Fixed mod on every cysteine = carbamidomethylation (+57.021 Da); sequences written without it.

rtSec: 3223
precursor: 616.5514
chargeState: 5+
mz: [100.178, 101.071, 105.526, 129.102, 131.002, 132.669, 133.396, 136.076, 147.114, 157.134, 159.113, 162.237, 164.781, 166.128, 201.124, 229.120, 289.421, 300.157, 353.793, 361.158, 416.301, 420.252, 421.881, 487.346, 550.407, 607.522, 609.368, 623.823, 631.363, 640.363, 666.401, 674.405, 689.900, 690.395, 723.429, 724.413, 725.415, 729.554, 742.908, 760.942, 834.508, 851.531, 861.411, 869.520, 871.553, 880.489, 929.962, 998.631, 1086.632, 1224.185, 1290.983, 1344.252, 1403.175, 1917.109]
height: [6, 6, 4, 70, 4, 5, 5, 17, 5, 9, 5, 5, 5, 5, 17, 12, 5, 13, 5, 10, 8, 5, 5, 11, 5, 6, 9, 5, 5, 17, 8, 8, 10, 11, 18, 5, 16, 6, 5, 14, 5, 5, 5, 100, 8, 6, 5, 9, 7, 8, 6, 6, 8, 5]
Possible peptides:
#1 VM[Oxidation]NILHRIASQVAALDLGYKPGVEAIRK: 90%
Formula: C137H232N40O38S | Monoisotopic mass: 3077.7172 Da | Mass error: +1.1 ppm | Matched intensity: 58% | Protein: NADH-ubiquinone oxidoreductase 75 kDa subunit, mitochondrial (NDUFS1, P28331) | Location: 512-539 | Species: Homo sapiens | Neutral mass: 3077.721 Da | Order taken from the database: V1-N3, I4-R7, I8-Q11, D16-L17, G18-K20, P21-E24, I26-R27
What each peak is: 147.114 y(1) +K; 416.301 y(3) +IR; 487.346 y(4) +A; 869.520 y(8); 609.368 y(11) 2+ +GYK; 723.429 y(13) 2+ +DL; 361.158 b(3) +VM[Oxidation]N; 880.489 b(7); 640.363 b(11) 2+; 689.900 b(12) 2+ +V; 725.415 b(13) 2+ +A; 760.942 b(14) 2+ +A; 129.102 y(1)-H2O; 851.531 y(8)-H2O; 300.157 internal-ALD; 101.071 imm Q; 136.076 imm Y

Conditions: Source species: Homo sapiens. Digestion was done with trypsin. Fragment ions were generated by HCD.